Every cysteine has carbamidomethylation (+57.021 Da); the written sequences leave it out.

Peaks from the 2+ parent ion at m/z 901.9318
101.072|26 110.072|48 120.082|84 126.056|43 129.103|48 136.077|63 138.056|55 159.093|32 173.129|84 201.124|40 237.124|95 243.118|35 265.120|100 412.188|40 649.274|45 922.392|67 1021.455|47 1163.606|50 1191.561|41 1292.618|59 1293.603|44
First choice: TYFVTGIVSWGEGCAR (confidence 90%)
Modified residues: only the fixed ones
Calculated monoisotopic mass: 1801.8458 Da
Share of listed intensity explained: 70%
Protein match: Coagulation factor X (F10, F6TDH5)
Residues: 431-446
Cleavage: one end was not made by the enzyme
Order not fixed by the main ion series: T1-Y2, G6-I7, S9-W10, G11-R16
Fragment annotation:
  120.082 F immonium
  136.077 Y immonium
  159.093 W immonium
  173.129 internal-VT-CO
  201.124 internal-VT
  237.124 a2
  265.120 b2
  412.188 b3
  649.274 y6
  922.392 y8
  1021.455 y9
  1191.561 y11
  1292.618 y12

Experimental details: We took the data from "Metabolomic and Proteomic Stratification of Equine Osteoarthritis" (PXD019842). The sample is from Equus caballus. Experimental condition: material: synovial fluid; extract: ProteoMiner depleted. Digestion enzyme: trypsin. Spectra from Q Exactive.